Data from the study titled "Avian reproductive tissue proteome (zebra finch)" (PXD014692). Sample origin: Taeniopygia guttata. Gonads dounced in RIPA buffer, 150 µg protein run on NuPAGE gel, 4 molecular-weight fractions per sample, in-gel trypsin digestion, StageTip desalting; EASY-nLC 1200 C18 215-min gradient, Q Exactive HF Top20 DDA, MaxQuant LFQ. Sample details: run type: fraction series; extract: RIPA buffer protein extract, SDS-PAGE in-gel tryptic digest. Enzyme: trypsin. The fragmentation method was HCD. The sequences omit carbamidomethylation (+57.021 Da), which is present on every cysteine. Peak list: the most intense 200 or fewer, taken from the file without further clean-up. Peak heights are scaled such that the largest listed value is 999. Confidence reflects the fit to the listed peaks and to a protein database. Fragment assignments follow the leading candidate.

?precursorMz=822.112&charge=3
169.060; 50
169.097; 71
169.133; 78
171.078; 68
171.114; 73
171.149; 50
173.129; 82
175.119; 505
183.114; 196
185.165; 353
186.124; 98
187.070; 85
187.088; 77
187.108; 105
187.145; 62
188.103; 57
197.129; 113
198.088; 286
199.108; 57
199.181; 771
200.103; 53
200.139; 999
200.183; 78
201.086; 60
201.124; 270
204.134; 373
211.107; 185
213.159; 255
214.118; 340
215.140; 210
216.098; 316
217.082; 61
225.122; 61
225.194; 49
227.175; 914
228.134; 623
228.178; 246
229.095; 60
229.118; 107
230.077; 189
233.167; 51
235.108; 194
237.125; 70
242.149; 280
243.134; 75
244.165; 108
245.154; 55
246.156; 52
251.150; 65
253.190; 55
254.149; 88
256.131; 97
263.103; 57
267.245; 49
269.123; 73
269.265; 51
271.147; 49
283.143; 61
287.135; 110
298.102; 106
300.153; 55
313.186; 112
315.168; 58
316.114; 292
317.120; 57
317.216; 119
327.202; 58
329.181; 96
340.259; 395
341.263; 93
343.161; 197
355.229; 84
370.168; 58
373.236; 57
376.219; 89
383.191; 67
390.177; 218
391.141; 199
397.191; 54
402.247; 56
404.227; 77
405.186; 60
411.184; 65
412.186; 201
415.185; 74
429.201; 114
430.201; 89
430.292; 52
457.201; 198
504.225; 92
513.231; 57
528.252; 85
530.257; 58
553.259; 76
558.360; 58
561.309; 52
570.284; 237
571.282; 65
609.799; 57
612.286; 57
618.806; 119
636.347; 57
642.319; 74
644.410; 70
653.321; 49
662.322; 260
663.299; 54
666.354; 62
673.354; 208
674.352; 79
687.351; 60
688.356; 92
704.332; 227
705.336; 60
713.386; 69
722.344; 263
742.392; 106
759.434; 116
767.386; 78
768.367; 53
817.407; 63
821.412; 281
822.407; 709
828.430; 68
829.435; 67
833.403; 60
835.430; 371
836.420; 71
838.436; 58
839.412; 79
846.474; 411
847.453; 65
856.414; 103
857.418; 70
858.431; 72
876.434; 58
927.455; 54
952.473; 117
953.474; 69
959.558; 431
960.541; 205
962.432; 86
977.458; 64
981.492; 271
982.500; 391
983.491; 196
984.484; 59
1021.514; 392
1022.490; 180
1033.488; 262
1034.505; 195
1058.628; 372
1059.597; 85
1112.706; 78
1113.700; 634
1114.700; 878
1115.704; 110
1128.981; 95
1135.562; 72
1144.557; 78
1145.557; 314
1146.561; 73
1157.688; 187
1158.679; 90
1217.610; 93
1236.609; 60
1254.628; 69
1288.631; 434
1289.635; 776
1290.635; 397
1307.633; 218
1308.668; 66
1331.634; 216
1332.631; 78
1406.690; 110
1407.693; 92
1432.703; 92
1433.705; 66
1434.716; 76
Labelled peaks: 204.134 = y2 +GK | 317.216 = y3 +L | 558.360 = y6 +GAL | 759.434 = y8 +NS | 846.474 = y9 +S | 959.558 = y10 +I | 1058.628 = y11 +V | 1157.688 = y12 +V | 722.344 = b7 | 835.430 = b8 +L | 1021.514 = b9 +W | 1135.562 = b10 +N | 1236.609 = b11 +T | 618.806 = b11++ | 1307.633 = b12 +A | 1406.690 = b13 +V | 982.500 = b19++ | 186.124 = y2-H2O | 187.108 = y2-NH3 | 704.332 = b7-H2O | 817.407 = b8-H2O | 609.799 = b11-H2O++ | 1289.635 = b12-H2O | 217.082 = a2 | 198.088 = int SGA-H2O | 216.098 = int SGA | 228.134 = int GGI | 242.149 = int GAL | 269.123 = int NTA-H2O | 287.135 = int NTA | 315.168 = int ISN | 329.181 = int SGAL | 705.336 = b7-H2O M+1 | 1290.635 = b12-H2O M+1 | 1407.693 = b13 M+1
Top hit: DELHGGILWNTAVVISNSGALLGK, probability 0.99
Elemental formula: C110H178N30O34 | Matched intensity: 28% | Protein match: Beta-ureidopropionase (UPB1, H0ZIG8) | Position in protein: 252-275 | Protein's organism: Taeniopygia guttata